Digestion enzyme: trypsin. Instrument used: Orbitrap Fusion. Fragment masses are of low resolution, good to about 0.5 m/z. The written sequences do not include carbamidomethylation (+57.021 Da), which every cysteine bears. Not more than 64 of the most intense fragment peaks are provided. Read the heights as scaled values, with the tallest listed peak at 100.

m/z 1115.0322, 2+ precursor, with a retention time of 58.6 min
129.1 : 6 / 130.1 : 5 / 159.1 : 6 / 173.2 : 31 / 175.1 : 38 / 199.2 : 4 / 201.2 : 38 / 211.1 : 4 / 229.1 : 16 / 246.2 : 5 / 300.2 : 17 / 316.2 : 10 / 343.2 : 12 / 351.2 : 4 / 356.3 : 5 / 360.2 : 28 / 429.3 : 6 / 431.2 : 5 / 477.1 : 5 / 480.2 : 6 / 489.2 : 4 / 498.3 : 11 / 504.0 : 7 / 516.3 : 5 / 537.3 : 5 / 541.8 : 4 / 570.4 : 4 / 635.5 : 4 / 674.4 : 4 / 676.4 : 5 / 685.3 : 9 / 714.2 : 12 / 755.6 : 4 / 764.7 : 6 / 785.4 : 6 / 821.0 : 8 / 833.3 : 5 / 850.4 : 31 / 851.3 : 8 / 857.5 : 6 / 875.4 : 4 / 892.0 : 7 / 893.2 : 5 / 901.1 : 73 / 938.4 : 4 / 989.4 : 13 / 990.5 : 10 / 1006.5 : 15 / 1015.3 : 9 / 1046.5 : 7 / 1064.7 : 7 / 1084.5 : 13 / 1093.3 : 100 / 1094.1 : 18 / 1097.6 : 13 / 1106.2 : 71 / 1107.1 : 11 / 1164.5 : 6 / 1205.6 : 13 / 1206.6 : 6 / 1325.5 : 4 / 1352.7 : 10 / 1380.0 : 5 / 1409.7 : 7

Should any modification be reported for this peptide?
None to report.

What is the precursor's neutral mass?
Subtract 1.00728 from the m/z and multiply the result by 2: 2228.050 Da.

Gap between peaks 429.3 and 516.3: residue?
They sit 87.0 apart, and that matches serine (S) (residue mass 87.0).

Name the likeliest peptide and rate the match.
TVVESWTGFSERPTYENAR
Estimated probability: 99%

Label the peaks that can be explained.
| m/z | ion |
|---|---|
| 901.1 | y15^2+ |
| 1106.2 | precursor-H2O^2+ |
| 201.2 | b2 |
| 175.1 | y1 |
| 850.4 | y7 |
| 173.2 | a2 |
| 360.2 | y3 |
| 300.2 | b3 |
| 229.1 | y2-NH3 |
| 1006.5 | y8 |
| 1205.6 | y10-NH3 or b11-H2O |
| 989.4 | b9-H2O or y8-NH3 |
| 343.2 | y3-NH3 |
| 714.2 | y12^2+ |
| 498.3 | b5-H2O |
| 1352.7 | y11-NH3 |
| 685.3 | y11^2+ or b6-NH3 |
| 1015.3 | y17^2+ |
| 851.3 | y7 isotope |
| 892.0 | y15-H2O^2+ |
| 1064.7 | y18^2+ |
| 1409.7 | y12-NH3 |
| 857.5 | y14^2+ |
| 159.1 | imm. W |
| 429.3 | b4 |
| 785.4 | b7-H2O |
| 516.3 | b5 |
| 833.3 | y7-NH3 |
| 246.2 | y2 |
| 489.2 | y4 |
| 674.4 | a6 |

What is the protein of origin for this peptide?
ATP synthase gamma chain (atpG, A0R201), residues 133 to 151.